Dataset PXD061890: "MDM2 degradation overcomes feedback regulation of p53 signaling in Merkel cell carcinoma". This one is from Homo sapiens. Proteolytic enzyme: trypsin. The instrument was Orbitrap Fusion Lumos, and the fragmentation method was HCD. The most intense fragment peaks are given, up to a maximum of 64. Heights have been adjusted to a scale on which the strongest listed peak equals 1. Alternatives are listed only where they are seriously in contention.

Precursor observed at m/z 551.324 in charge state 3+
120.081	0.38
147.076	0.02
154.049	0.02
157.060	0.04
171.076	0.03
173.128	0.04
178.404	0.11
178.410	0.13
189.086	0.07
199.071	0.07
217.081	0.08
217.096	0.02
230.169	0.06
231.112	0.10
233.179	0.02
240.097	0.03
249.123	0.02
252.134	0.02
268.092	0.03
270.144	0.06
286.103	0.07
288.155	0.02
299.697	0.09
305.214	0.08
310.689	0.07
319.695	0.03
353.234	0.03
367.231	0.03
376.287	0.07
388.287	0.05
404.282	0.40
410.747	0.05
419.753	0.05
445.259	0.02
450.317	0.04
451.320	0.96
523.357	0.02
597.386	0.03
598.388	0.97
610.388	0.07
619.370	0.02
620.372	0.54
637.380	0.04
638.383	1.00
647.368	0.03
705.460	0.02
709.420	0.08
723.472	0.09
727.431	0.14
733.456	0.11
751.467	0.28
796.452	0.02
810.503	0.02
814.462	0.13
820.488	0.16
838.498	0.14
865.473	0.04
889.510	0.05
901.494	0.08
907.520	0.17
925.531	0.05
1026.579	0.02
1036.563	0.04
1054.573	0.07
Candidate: (+304.21)-VFSLSSEFK(+304.21)
Match confidence: 99%
Modified residues: a TMTpro tag on the N-terminus and a TMTpro tag on K9
Calculated monoisotopic mass: 1650.9478 Da
Bond coverage: 7 of 8
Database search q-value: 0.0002
Precursor neutral mass: 1650.950 Da
Assigned peaks: 120.081 immonium F; 189.086 int(SE-CO); 199.071 int(SE-H2O); 217.081 int(SE); 270.144 int(SLS-H2O); 288.155 int(SLS); 299.697 y2²⁺; 305.214 tag ion; 376.287 a1; 404.282 b1; 451.320 y1; 523.357 a2; 598.388 y2; 610.388 a3; 620.372 b3-H2O; 638.383 b3; 709.420 y3-H2O; 723.472 a4; 727.431 y3; 733.456 b4-H2O; 751.467 b4; 796.452 y4-H2O; 810.503 a5; 814.462 y4; 820.488 b5-H2O; 838.498 b5; 901.494 y5; 907.520 b6-H2O; 925.531 b6; 1026.579 a7; 1036.563 b7-H2O; 1054.573 b7